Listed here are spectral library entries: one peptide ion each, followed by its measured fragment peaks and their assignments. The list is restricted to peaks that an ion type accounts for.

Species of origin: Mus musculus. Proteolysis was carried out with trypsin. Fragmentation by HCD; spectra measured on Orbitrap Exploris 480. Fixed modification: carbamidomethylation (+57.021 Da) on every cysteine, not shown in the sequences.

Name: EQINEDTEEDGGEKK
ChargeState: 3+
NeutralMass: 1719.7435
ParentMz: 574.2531
x: [129.102, 130.087, 147.113, 226.082, 240.098, 244.093, 258.110, 275.208, 308.160, 461.276, 518.293, 609.760, 618.772, 633.317, 667.273, 675.786, 744.352, 762.362, 891.404, 992.456, 1107.477]
height: [1000, 250, 655, 140, 504, 159, 200, 176, 109, 143, 318, 131, 109, 262, 127, 152, 149, 278, 210, 168, 231]
assignment: ["y1-H2O", "y1-NH3", "y1", "int GGE-H2O", "b2-H2O", "int GGE", "b2", "y2", "y6-H2O^2", "y4", "y5", "y11-H2O^2", "y11^2", "y6", "y12-NH3^2", "y12^2", "y7-H2O", "y7", "y8", "y9", "y10"]
Posterior probability: 0.99

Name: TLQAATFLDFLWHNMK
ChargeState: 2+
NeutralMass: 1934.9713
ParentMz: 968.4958
x: [110.071, 120.081, 129.102, 130.087, 147.113, 159.092, 187.144, 197.129, 215.138, 343.199, 392.196, 529.252, 715.328, 975.486, 1090.525, 1203.593, 1350.670, 1451.713, 1522.762, 1593.776]
height: [430, 1000, 450, 321, 680, 293, 966, 296, 691, 550, 321, 784, 572, 306, 386, 440, 345, 384, 398, 259]
assignment: ["Imm-H", "Imm-F", "y1-H2O", "y1-NH3", "y1", "Imm-W", "a2", "b2-H2O", "b2", "b3", "y3", "y4", "y5", "y7", "y8", "y9", "y10", "y11", "y12", "y13"]
Posterior probability: 0.99

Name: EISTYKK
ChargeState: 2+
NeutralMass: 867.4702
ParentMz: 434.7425
x: [129.102, 130.086, 136.075, 147.113, 215.139, 225.124, 275.207, 312.156, 313.679, 425.740, 438.269, 539.318, 608.341, 626.349]
height: [1000, 170, 164, 263, 485, 68, 150, 53, 81, 115, 125, 107, 54, 463]
assignment: ["y1-H2O", "y1-NH3", "Imm-Y", "y1", "a2", "b2-H2O", "y2", "b3-H2O", "y5^2", "p-H2O^2", "y3", "y4", "y5-H2O", "y5"]
Posterior probability: 0.98

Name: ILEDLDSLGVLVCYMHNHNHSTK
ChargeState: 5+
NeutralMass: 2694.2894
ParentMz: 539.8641
x: [110.071, 129.102, 133.043, 136.076, 147.113, 157.097, 173.128, 185.165, 199.180, 201.123, 213.159, 227.175, 229.117, 248.161, 260.106, 270.180, 296.107, 298.140, 316.151, 324.101, 335.191, 358.161, 373.188, 423.170, 471.248, 476.868, 487.728, 488.232, 547.588, 553.248, 584.331, 586.287, 634.783, 699.348, 705.794, 706.285, 714.797, 723.350, 755.326, 755.824, 764.331, 768.378, 786.385, 812.360, 820.872, 837.394, 898.922, 899.428, 974.458, 1105.503]
height: [163, 924, 139, 85, 107, 274, 219, 588, 373, 149, 215, 294, 117, 93, 107, 331, 105, 92, 68, 109, 174, 242, 95, 102, 305, 96, 78, 88, 89, 148, 80, 153, 268, 104, 180, 300, 1000, 148, 68, 159, 712, 184, 121, 149, 462, 146, 95, 128, 167, 124]
assignment: ["Imm-H", "y1-H2O", "Imm-C(cam)", "Imm-Y", "y1", "int GV", "int SL-CO", "int VL-CO", "a2", "int SL", "int VL", "b2", "int DL", "y2", "int VC", "int LGV", "int CY-CO", "int LDS-H2O", "int LDS", "int CY", "y3", "int LED", "int LVC", "int VCY", "b4", "y11^3", "y8^2", "y8^2+i", "y13^3", "y9^2", "b5", "y5", "y10^2", "b6", "y11-H2O^2", "y11-NH3^2", "y11^2", "y6", "y12-H2O^2", "y12-NH3^2", "y12^2", "b7-H2O", "b7", "y13-NH3^2", "y13^2", "y7", "y15^2", "y15^2+i", "y8", "y9"]
Posterior probability: 0.99

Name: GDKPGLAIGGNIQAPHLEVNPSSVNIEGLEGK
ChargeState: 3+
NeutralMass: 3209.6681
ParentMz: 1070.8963
x: [110.071, 129.102, 147.113, 155.081, 204.134, 207.124, 235.118, 268.165, 283.140, 315.165, 333.176, 339.202, 446.260, 452.287, 477.245, 503.282, 550.298, 568.308, 632.324, 639.345, 690.356, 735.404, 745.408, 752.429, 763.907, 820.448, 841.446, 859.451, 884.972, 885.470, 934.505, 935.004, 959.995, 960.498, 991.525, 992.026, 1045.550, 1118.580, 1132.585, 1221.647, 1229.642, 1230.128, 1230.638, 1233.640, 1286.676, 1287.176, 1292.692, 1322.198, 1322.694, 1343.683, 1442.750, 1455.777, 1456.271, 1571.793]
height: [61, 1000, 52, 97, 247, 62, 119, 149, 174, 115, 147, 252, 55, 109, 59, 309, 55, 149, 228, 162, 86, 60, 77, 167, 122, 78, 65, 181, 170, 207, 91, 130, 117, 170, 169, 242, 70, 74, 56, 86, 448, 111, 602, 55, 72, 160, 160, 66, 148, 217, 93, 90, 248, 83]
assignment: ["Imm-H", "y1-H2O", "y1", "int PG", "y2", "int PH-CO", "int PH", "int PGL", "b3-H2O", "y3-H2O", "y3", "int PGLA", "y4", "int PGLAI", "int PHLE", "y5", "b6-H2O", "b6", "y6", "b7", "int PHLEVN", "b8-NH3", "y7", "b8", "b16^2", "b17^2", "y8-H2O", "y8", "b18^2", "b18^2+i", "b19^2", "b19^2+i", "y18^2", "y18^2+i", "b20^2", "b20^2+i", "y10", "b23-NH3^2", "y11", "b13", "y12", "y24^2", "y12+i", "b25^2", "y25^2", "y25^2+i", "b14", "y26^2", "y26^2+i", "y13", "y14", "y29^2", "y29^2+i", "y15"]
Posterior probability: 0.99